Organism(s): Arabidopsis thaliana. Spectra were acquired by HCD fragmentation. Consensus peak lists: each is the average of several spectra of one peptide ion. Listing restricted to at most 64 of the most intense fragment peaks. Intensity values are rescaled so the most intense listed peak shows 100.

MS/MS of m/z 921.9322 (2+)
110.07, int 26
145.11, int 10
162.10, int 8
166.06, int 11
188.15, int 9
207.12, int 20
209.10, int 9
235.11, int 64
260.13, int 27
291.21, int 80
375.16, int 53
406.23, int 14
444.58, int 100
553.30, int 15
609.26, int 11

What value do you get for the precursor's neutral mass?
It comes to 1841.850 Da, via (m/z − 1.00728) × 2.

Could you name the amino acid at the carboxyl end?
K = lysine.

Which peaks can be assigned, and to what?
291.21 (y1+), 406.23 (y2+), 553.30 (y3+), 260.13 (b1+), 375.16 (b2+), 609.26 (b4+), 207.12 (int. PH-CO), 209.10 (int. HA), 235.11 (int. PH), 110.07 (imm H), 145.11 (whole tag)

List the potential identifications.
{"[iTRAQ4plex]-DDPHAC[Carbamidomethyl]YSTVFDK[iTRAQ4plex]": "confident"}

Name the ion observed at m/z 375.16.
m/z 375.16 is b2+: the first 2 residues (DD), charge 1+.

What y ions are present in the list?
y1, y2 and y3.

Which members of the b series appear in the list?
b1, b2 and b4.